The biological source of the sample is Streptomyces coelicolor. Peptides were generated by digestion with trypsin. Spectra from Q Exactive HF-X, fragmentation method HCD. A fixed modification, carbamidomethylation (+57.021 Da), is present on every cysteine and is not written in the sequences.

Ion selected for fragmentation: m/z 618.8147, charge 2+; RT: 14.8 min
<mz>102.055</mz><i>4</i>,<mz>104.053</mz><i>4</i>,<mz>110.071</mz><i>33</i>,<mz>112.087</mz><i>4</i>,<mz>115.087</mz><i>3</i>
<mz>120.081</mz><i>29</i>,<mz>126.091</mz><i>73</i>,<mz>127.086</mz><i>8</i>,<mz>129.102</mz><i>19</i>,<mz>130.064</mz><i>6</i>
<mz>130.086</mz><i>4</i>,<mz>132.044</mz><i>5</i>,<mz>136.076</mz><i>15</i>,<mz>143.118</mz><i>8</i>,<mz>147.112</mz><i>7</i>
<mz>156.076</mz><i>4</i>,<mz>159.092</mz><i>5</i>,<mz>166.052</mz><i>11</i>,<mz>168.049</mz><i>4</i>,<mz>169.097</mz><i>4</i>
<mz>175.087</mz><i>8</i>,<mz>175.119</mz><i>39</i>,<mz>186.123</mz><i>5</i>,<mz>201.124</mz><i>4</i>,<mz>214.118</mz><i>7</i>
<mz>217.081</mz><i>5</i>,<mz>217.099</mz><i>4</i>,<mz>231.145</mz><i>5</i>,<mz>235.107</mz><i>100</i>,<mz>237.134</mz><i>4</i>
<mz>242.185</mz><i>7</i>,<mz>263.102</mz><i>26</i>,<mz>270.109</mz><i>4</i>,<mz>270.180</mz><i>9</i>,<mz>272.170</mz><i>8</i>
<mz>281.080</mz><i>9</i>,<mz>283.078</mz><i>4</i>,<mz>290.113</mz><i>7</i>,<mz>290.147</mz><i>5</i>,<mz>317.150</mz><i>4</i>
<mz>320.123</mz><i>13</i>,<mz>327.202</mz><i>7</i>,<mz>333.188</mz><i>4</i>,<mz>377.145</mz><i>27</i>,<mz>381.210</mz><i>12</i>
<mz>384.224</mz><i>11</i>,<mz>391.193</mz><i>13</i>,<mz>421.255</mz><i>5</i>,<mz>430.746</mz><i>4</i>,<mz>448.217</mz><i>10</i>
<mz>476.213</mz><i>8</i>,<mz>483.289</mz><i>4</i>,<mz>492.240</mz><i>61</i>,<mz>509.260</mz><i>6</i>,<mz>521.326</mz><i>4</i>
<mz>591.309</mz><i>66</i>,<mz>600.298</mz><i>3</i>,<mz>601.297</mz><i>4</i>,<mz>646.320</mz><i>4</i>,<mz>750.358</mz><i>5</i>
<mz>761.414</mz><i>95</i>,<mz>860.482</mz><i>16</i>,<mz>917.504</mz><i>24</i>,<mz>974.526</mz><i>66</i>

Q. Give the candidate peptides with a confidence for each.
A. DFGGVK[Acetyl]VTTDR (0.99)

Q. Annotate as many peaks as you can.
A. 175.119 = y1; 290.147 = y2; 391.193 = y3; 492.240 = y4; 591.309 = y5; 761.414 = y6; 381.210 = y6 2+; 860.482 = y7; 430.746 = y7 2+; 917.504 = y8; 974.526 = y9; 263.102 = b2; 320.123 = b3; 377.145 = b4; 476.213 = b5; 646.320 = b6; 235.107 = a2; 448.217 = a5; 201.124 = internal VT; 214.118 = internal GGV; 217.081 = internal TD; 242.185 = internal VK[Acetyl]-CO; 270.180 = internal VK[Acetyl]; 327.202 = internal GVK[Acetyl]; 384.224 = internal GGVK[Acetyl]; 112.087 = immonium R-NH3; 120.081 = immonium F; 126.091 = immonium K(ac)-NH3; 143.118 = immonium K(ac)

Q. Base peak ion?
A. The ion at m/z 235.107 is a2, corresponding to the first 2 residues (DF), charge 1+, minus CO.

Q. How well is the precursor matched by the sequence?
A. That is an error of +0.2 ppm, since the calculated m/z is 618.8146.

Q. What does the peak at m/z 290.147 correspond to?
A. The peak at m/z 290.147 is the ion y2, which here means the last 2 residues (DR), charge 1+.